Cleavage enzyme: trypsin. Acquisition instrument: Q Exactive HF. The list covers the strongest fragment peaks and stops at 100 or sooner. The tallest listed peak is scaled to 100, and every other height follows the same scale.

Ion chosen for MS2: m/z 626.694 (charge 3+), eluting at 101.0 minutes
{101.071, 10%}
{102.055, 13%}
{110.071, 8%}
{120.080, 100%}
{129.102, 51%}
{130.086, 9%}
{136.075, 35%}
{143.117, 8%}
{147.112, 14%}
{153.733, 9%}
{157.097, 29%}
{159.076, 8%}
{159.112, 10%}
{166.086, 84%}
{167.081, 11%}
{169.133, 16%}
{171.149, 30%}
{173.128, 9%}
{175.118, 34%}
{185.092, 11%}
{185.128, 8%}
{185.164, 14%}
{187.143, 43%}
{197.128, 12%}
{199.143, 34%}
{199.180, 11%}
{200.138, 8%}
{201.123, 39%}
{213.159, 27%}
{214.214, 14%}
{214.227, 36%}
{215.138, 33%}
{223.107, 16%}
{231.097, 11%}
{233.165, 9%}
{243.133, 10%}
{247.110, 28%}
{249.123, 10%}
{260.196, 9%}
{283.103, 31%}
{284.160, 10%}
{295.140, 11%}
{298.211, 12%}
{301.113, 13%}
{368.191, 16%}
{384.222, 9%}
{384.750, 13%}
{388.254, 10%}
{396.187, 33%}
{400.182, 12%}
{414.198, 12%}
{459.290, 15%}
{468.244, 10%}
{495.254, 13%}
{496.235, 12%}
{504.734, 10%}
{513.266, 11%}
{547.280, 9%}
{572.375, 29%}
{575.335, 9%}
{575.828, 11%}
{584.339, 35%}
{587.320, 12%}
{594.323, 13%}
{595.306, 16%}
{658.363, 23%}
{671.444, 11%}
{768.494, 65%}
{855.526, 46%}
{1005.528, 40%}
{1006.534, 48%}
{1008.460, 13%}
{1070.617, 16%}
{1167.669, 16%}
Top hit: EGNLVVVPSQSPVLAQLK
ID confidence: 99%
PTMs: none; Molecular formula: C84H144N22O26; Intensity explained: 44%; Cleavages seen: 13 of 17
Marked peaks:
m/z 768.49: y7
m/z 129.10: y1-H2O
m/z 1006.53: b10-H2O 13C
m/z 855.53: y8
m/z 1005.53: b10-H2O
m/z 584.34: y11 2+
m/z 396.19: b4-H2O
m/z 283.10: b3-H2O
m/z 572.38: y5
m/z 595.31: b6-NH3
m/z 1167.67: y11
m/z 1070.62: y10
m/z 459.29: y4
m/z 147.11: y1
m/z 102.06: a1
m/z 495.25: b5-H2O
m/z 301.11: b3
m/z 384.75: y7 2+
m/z 594.32: b6-H2O
m/z 414.20: b4
m/z 496.24: b5-NH3
m/z 400.18: int PSQS
m/z 298.21: int VVV
m/z 575.83: y11-NH3 2+
m/z 513.27: b5
m/z 671.44: y6
m/z 388.25: y3
m/z 284.16: int VPS
m/z 101.07: Imm-Q
m/z 575.34: y11-H2O 2+
m/z 384.22: int GNLV
m/z 130.09: y1-NH3
m/z 260.20: y2
m/z 159.08: a2